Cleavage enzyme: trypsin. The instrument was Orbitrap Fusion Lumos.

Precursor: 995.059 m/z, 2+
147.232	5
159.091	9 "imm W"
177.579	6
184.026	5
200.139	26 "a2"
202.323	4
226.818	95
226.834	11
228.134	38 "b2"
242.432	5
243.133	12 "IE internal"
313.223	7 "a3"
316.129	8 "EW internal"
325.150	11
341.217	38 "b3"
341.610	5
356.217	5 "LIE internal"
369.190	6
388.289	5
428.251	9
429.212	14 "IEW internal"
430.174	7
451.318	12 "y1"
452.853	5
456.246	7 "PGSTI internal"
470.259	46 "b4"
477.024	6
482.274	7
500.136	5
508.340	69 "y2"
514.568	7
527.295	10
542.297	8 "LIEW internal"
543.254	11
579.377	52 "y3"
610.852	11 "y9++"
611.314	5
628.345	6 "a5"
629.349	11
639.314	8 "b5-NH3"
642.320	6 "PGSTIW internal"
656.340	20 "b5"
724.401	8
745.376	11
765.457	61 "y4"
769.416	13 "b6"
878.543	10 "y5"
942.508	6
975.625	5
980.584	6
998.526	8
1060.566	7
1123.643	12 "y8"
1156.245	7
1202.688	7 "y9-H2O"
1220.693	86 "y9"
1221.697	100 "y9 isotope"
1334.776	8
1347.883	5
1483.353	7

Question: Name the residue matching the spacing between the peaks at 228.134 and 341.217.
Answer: That is a gap of 113.083, so it matches leucine or isoleucine (L/I) (residue mass 113.084).

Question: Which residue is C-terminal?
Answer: That is lysine (K).

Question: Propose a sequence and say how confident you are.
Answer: NLIEWLPGSTIWAGK(+304.21)
Assignment confidence: firm

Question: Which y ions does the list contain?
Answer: y1, y2, y3, y4, y5, y8 and y9.